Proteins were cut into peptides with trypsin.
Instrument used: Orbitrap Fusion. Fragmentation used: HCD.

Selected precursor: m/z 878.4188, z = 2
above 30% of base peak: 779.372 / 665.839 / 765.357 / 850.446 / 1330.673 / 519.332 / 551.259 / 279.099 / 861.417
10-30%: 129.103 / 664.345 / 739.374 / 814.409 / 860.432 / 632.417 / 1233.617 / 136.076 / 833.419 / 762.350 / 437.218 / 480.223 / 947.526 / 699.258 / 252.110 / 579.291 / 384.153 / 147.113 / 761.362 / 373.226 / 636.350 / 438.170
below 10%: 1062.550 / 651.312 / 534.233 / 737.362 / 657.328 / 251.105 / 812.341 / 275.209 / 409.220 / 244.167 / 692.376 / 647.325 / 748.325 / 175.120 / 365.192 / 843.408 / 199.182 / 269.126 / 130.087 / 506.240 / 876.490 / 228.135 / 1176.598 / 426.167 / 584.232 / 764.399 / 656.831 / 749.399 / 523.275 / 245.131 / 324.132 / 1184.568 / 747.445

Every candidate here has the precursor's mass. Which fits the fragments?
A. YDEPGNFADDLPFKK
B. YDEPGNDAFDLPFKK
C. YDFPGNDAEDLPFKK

The peptide is YDFPGNDAEDLPFKK (C).

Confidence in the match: 99%
Peak labels:
129.10	y1-H2O
130.09	y1-NH3
136.08	imm. Y
147.11	y1
251.11	a2
269.13	internal-PGN
275.21	y2
279.10	b2
373.23	internal-PFK
384.15	internal-PGND
426.17	b3
519.33	y4
584.23	internal-PGNDAE
632.42	y5
656.83	y12-H2O 2+
657.33	y12-NH3 2+
665.84	y12 2+
739.37	y13 2+
747.45	y6
876.49	y7
947.53	y8
1062.55	y9
1176.60	y10
1233.62	y11
1330.67	y12